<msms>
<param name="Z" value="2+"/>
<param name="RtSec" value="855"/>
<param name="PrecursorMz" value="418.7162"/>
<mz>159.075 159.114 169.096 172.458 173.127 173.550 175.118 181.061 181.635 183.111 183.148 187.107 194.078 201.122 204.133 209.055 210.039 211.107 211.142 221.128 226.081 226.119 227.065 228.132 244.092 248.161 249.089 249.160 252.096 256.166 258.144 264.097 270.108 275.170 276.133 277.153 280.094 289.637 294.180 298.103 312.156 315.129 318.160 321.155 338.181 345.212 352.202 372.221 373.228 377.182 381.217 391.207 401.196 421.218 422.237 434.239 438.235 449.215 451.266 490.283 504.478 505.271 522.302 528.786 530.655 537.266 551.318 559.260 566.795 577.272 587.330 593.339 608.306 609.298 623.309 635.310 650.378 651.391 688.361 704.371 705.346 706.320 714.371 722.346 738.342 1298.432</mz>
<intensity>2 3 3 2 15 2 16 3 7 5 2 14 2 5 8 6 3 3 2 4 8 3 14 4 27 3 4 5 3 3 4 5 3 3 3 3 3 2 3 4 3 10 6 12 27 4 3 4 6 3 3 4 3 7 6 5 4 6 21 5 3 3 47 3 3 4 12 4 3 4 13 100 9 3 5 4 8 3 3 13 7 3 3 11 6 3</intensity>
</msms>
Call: DQAALYR
P(correct): 99%
Modifications: none
Chemical formula: C36H57N11O12
Error: -1.2 ppm
Explained intensity: 50%
Source protein: Peroxisomal hydratase-dehydrogenase-epimerase (FOX2, Q02207)
Protein positions: 793-799
Measured neutral mass: 835.418 Da
Residues the ladder does not order: D1-Q2
Ion assignments: 593.339 [y5], 522.302 [y4], 338.181 [y2], 244.092 [b2], 451.266 [y3], 175.118 [y1], 227.065 [b2-NH3], 704.371 [y6-NH3], 321.155 [y2-NH3], 315.129 [b3], 226.081 [b2-H2O], 249.160 [internal LY-CO], 434.239 [y3-NH3], 298.103 [b3-NH3], 505.271 [y4-NH3], 256.166 [internal AAL], 277.153 [internal LY]

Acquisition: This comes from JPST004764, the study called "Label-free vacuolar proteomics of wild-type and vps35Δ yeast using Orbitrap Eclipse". In terms of species, the sample is from Saccharomyces cerevisiae. Sample conditions: strain: BY4741; material: isolated vacuoles; genotype: vps35 deletion; time: stationary phase. Cleavage enzyme: trypsin. The instrument was Orbitrap Eclipse, and the fragmentation method was HCD.